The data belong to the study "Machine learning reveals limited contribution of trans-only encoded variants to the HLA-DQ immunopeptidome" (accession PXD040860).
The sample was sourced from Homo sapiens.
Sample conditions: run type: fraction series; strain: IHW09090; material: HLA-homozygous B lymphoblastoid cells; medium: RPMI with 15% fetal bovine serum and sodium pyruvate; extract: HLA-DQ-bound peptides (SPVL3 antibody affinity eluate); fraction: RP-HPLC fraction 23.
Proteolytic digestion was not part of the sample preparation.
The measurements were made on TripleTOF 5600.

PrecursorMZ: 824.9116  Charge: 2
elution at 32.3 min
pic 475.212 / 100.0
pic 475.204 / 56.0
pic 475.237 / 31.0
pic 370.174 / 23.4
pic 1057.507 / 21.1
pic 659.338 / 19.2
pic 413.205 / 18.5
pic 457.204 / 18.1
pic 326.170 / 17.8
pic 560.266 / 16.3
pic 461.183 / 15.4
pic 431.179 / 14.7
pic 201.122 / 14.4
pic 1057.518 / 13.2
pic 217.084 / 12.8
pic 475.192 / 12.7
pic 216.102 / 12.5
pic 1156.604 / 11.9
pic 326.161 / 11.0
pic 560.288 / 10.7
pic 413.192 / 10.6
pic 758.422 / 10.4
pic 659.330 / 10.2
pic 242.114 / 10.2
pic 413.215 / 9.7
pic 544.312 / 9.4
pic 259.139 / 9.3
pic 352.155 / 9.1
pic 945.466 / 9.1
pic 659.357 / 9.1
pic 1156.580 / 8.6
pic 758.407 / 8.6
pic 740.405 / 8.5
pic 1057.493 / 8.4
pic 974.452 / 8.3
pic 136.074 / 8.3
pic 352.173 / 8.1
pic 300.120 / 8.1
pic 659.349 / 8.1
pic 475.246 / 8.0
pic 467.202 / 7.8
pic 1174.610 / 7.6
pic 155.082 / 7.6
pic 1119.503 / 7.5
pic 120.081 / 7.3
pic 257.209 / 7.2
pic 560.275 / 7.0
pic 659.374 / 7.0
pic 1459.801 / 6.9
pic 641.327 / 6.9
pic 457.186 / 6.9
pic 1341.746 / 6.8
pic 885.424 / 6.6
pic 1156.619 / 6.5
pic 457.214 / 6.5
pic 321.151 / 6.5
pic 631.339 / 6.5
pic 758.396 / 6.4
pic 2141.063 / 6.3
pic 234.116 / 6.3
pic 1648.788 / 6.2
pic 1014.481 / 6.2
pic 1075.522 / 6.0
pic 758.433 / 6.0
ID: SPIDFVVTDTVPGSQS
Confidence in the match: 0.90
Calculated monoisotopic mass: 1647.7992 Da
Precursor mass error: +5.7 ppm
Explained intensity: 39%
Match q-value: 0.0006
Organism: Homo sapiens
Fragment assignments:
pic 475.212 / 100.0 = y5
pic 475.204 / 56.0 = unassigned
pic 475.237 / 31.0 = unassigned
pic 370.174 / 23.4 = internal PGSQ
pic 1057.507 / 21.1 = unassigned
pic 659.338 / 19.2 = b6
pic 413.205 / 18.5 = b4
pic 457.204 / 18.1 = y5-H2O
pic 326.170 / 17.8 = internal PID
pic 560.266 / 16.3 = unassigned
pic 461.183 / 15.4 = unassigned
pic 431.179 / 14.7 = unassigned
pic 201.122 / 14.4 = unassigned
pic 1057.518 / 13.2 = b10-H2O
pic 217.084 / 12.8 = y2-NH3
pic 475.192 / 12.7 = unassigned
pic 216.102 / 12.5 = y2-H2O
pic 1156.604 / 11.9 = unassigned
pic 326.161 / 11.0 = unassigned
pic 560.288 / 10.7 = unassigned
pic 413.192 / 10.6 = unassigned
pic 758.422 / 10.4 = unassigned
pic 659.330 / 10.2 = unassigned
pic 242.114 / 10.2 = internal PGS
pic 413.215 / 9.7 = unassigned
pic 544.312 / 9.4 = unassigned
pic 259.139 / 9.3 = unassigned
pic 352.155 / 9.1 = unassigned
pic 945.466 / 9.1 = unassigned
pic 659.357 / 9.1 = unassigned
pic 1156.580 / 8.6 = b11-H2O
pic 758.407 / 8.6 = b7
pic 740.405 / 8.5 = b7-H2O
pic 1057.493 / 8.4 = unassigned
pic 974.452 / 8.3 = unassigned
pic 136.074 / 8.3 = unassigned
pic 352.173 / 8.1 = unassigned
pic 300.120 / 8.1 = unassigned
pic 659.349 / 8.1 = unassigned
pic 475.246 / 8.0 = unassigned
pic 467.202 / 7.8 = unassigned
pic 1174.610 / 7.6 = b11
pic 155.082 / 7.6 = unassigned
pic 1119.503 / 7.5 = unassigned
pic 120.081 / 7.3 = imm F
pic 257.209 / 7.2 = unassigned
pic 560.275 / 7.0 = b5
pic 659.374 / 7.0 = unassigned
pic 1459.801 / 6.9 = unassigned
pic 641.327 / 6.9 = b6-H2O
pic 457.186 / 6.9 = unassigned
pic 1341.746 / 6.8 = unassigned
pic 885.424 / 6.6 = unassigned
pic 1156.619 / 6.5 = unassigned
pic 457.214 / 6.5 = unassigned
pic 321.151 / 6.5 = unassigned
pic 631.339 / 6.5 = unassigned
pic 758.396 / 6.4 = unassigned
pic 2141.063 / 6.3 = unassigned
pic 234.116 / 6.3 = unassigned
pic 1648.788 / 6.2 = unassigned
pic 1014.481 / 6.2 = unassigned
pic 1075.522 / 6.0 = b10
pic 758.433 / 6.0 = unassigned